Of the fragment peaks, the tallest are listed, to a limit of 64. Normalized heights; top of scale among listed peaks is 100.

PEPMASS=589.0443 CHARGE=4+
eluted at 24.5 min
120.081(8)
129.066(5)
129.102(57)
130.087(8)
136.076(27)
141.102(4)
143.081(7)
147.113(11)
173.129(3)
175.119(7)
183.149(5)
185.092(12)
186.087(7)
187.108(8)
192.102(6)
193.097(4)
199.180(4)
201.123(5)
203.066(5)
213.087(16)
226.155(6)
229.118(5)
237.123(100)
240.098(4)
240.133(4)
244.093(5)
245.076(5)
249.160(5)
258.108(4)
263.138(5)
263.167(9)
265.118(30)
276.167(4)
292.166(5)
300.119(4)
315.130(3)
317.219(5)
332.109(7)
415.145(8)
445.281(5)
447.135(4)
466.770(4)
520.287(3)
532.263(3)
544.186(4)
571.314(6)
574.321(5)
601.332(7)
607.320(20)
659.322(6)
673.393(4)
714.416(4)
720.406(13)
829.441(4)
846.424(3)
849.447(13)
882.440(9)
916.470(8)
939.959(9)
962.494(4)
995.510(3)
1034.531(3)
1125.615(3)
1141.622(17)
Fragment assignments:
- y1, 147.11
- y3, 317.22
- y4, 445.28
- y5, 574.32
- y6, 673.39
- y8, 916.47
- y10, 1141.62
- y10(2+), 571.31
- y15(2+), 882.44
- y16(2+), 939.96
- y17(3+), 659.32
- b2, 265.12
- y1-18, 129.10
- y1-17, 130.09
- a2, 237.12
- int PD-28, 185.09
- int QG, 186.09
- int EV-28, 201.12
- int DS, 203.07
- int PD, 213.09
- int KP, 226.16
- int EV, 229.12
- int EQ-18, 240.10
- int NE, 244.09
- int DE, 245.08
- int EQ, 258.11
- int YK, 292.17
- int PDS, 300.12
- int EQG, 315.13
- int SDE, 332.11
- int PDSD, 415.15
- int DSDE, 447.14
- int PDSDE, 544.19
- Imm-Y, 136.08
Match: TYLPDSDEYKPKNEVEQGIK
Confidence: 0.99
Modified residues: none
Bonds covered: 11 of 19
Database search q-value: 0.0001
Protein match: Sulfate adenylyltransferase (MET3, A0A177E1R8)
Residues: 336-355
Specificity: one end was not made by the enzyme
Order not fixed by the main ion series: T1-Y2, S6-K10, P11-K12, N13-E14, G18-I19

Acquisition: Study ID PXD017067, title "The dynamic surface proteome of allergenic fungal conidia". The sample: organism: Alternaria alternata; material: resting conidia. Enzyme used for proteolysis: trypsin. The instrument in this experiment was Q Exactive.